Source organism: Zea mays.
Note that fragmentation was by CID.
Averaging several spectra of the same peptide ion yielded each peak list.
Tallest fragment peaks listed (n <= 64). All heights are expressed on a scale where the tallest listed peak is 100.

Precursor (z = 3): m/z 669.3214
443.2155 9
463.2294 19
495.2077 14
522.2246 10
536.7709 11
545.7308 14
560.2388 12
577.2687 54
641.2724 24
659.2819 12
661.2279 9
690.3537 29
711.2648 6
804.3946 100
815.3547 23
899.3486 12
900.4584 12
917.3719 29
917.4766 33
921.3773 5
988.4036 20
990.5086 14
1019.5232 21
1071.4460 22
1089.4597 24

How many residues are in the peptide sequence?
The peptide has 19 residues.

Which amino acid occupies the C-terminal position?
Lysine, K.

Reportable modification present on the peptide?
No modification to report.

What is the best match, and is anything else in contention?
{"LSGGQSEEEATLNLNAMNK": "99%"}

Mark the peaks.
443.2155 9 b5+
463.2294 19 y4+
495.2077 14 ?
522.2246 10 ?
536.7709 11 y10-NH3++
545.7308 14 ?
560.2388 12 y5-NH3+
577.2687 54 y5+
641.2724 24 b7-H2O+
659.2819 12 b7+
661.2279 9 ?
690.3537 29 y6+
711.2648 6 ?
804.3946 100 y7+
815.3547 23 ?
899.3486 12 b9-H2O+
900.4584 12 y8-NH3+
917.3719 29 b9+
917.4766 33 y8+
921.3773 5 ?
988.4036 20 b10+
990.5086 14 ?
1019.5232 21 ?
1071.4460 22 b11-H2O+
1089.4597 24 b11+

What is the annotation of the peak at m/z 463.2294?
Peak at m/z 463.2294, assigned y4+: the last 4 residues (AMNK), charge 1+.

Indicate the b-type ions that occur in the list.
b5, b7, b9, b10 and b11.

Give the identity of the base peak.
At m/z 804.3946 the ion is y7+, which denotes the last 7 residues (NLNAMNK), charge 1+.

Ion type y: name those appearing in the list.
y4, y5, y6, y7 and y8.